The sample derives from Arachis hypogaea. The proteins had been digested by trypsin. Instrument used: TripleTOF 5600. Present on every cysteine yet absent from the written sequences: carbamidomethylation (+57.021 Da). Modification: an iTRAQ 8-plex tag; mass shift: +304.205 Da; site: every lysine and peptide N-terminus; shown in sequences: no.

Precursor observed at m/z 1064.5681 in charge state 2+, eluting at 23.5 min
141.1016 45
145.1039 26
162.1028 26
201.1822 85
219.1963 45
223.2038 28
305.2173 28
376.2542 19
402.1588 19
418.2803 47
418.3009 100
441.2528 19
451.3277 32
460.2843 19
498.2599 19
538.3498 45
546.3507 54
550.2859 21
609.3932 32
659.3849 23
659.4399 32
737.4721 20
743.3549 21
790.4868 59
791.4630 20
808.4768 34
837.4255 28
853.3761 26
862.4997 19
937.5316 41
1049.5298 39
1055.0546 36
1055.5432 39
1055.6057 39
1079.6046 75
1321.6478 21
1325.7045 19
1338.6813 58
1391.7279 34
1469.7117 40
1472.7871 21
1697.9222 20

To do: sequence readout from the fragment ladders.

The precursor ion (m/z 1064.5681, charge 2+) has a neutral mass of 2127.122 Da.

The y series is read from the C-terminus and starts from water plus a proton (19.018):
y1 451.3277: +432.3099 = K(+304.21)
y2 538.3498: +87.0221 = S
y3 609.3932: +71.0434 = A
y5 808.4768: +199.0836 = a gap (could be A + Q, in either order)
y6 937.5316: +129.0548 = E
y8 1079.6046: +142.0730 = maybe A + A
y 1338.6813: +259.0767 = a stretch that the mass alone does not identify
y 1469.7117: +131.0304 = M
Beyond the last y ion, up to the whole peptide (MH+): 658.42 = a stretch that the mass alone does not identify

The b ladder begins at 1.007 (a proton) and is read from the N-terminus:
b1 418.3009: +417.2936 = L/I with the terminal +304.21
b2 546.3507: +128.0498 = Q
b3 659.4399: +113.0892 = L/I
b4 790.4868: +131.0469 = M
b 1391.7279: +601.2411 = a stretch that the mass alone does not identify

From b 1391.7279, y 808.4768 and the neutral mass: 71.07 = A
From b 1391.7279, y 609.3932 and the neutral mass: 128.02 = Q

Reading, N- to C-terminus: LQLM<gap 259.0767><gap 142.0730>EAQASK (unresolved stretches are given as masses). Each L may be isoleucine.

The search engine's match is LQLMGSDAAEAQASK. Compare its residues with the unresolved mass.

The gap of 259.0767 is GSD, calculated 259.080.
The gap of 142.0730 is AA, calculated 142.074.
Total: 2127.146 Da calculated, 2127.122 Da from the precursor.

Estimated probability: 99%
Fragment annotation: 451.3277 is y1 | 538.3498 is y2 | 609.3932 is y3 | 737.4721 is y4 | 808.4768 is y5 | 937.5316 is y6 | 1079.6046 is y8 | 1338.6813 is y11 | 1469.7117 is y12 | 418.3009 is b1 | 546.3507 is b2 | 659.4399 is b3 | 790.4868 is b4 | 1049.5298 is b7 | 1391.7279 is b11 | 791.4630 is y5-17 | 1321.6478 is y11-17 | 1055.6057 is precursor-18^2 | 305.2173 is tag ion